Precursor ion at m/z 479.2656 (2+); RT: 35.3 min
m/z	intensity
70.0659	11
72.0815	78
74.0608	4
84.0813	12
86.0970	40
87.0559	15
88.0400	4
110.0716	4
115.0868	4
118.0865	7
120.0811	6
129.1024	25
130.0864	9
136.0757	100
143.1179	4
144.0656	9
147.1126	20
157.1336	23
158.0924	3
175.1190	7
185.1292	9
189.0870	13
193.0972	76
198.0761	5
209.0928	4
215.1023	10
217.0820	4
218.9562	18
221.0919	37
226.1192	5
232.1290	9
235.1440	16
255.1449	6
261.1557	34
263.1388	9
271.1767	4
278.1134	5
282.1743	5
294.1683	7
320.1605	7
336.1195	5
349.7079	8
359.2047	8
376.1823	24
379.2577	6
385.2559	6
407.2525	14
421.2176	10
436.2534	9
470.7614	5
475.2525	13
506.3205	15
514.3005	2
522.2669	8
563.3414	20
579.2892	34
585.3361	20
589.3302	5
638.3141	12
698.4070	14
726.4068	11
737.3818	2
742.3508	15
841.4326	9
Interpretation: RHIVGYNV
Posterior probability: 99%
Modifications: none
Monoisotopic mass: 956.5192 Da
Error: -2.7 ppm
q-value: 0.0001
Protein: ATP synthase subunit g (ATPsynG, Q9VKM3)
Taxon: Drosophila melanogaster
Residues the ladder does not order: R1-H2
Fragment matches:
  118.09 y1 +V
  232.13 y2 +N
  294.17 b2 +RH
  407.25 b3 +I
  506.32 b4 +V
  563.34 b5 +G
  282.17 b5^2+
  726.41 b6 +Y
  215.10 y2-NH3
  379.26 a3
  698.41 a6
  320.16 internal VGY
  72.08 imm(V)
  86.10 imm(L/I)
  87.06 imm(N)
  110.07 imm(H)
  136.08 imm(Y)
Likely co-fragmented peptide: DTYGYSPR (2+, m/z 479.72): y1 175.12, b2 217.08, y3 359.20, y4 522.27, y5 579.29, y6 742.35

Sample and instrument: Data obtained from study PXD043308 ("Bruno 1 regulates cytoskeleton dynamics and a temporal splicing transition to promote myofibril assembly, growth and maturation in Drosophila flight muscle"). The sample material stems from Drosophila melanogaster. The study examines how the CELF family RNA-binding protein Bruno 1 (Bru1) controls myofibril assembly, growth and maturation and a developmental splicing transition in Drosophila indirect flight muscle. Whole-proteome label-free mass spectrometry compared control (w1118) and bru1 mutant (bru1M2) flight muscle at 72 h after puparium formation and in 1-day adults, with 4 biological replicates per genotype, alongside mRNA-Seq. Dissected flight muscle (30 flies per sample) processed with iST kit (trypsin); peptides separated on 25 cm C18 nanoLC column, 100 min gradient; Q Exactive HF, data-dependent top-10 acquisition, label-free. Experimental condition: material: flight muscle. Digestion of the proteins employed trypsin. Recorded with HCD fragmentation (instrument: Q Exactive HF).